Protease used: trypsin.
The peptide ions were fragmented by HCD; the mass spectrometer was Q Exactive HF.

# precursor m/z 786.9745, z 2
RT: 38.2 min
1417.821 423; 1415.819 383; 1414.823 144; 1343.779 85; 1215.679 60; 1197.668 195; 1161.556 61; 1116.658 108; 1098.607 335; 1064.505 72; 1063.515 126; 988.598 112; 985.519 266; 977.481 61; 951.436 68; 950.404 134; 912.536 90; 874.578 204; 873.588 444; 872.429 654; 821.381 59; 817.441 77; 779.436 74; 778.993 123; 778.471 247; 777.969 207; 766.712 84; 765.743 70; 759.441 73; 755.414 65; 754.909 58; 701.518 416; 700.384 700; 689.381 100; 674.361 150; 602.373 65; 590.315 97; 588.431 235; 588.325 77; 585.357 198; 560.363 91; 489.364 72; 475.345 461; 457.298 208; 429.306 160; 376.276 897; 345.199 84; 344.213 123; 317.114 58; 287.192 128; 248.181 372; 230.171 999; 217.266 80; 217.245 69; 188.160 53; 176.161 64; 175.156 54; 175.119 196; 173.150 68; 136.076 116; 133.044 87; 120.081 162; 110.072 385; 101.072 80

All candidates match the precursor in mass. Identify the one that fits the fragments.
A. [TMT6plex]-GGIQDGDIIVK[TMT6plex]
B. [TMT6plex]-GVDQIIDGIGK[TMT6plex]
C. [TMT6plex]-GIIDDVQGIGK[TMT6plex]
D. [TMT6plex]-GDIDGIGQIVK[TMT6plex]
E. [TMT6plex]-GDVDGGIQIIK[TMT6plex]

Best fit: A
Matching the b and y ions to the spectrum gives 15 for A, 3 for B, 3 for C, 7 for D and 4 for E.

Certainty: 0.99
Assignments: 101.07 = immonium Q; 230.17 = cleaved tag; 287.19 = b1; 344.21 = b2; 376.28 = y1; 429.31 = a3; 457.30 = b3; 475.35 = y2; 585.36 = b4; 588.43 = y3; 700.38 = b5; 701.52 = y4; 777.97 = prec-H2O²⁺; 778.47 = prec-NH3²⁺; 872.43 = b7; 985.52 = b8; 988.60 = y7; 1098.61 = b9; 1116.66 = y8; 1197.67 = b10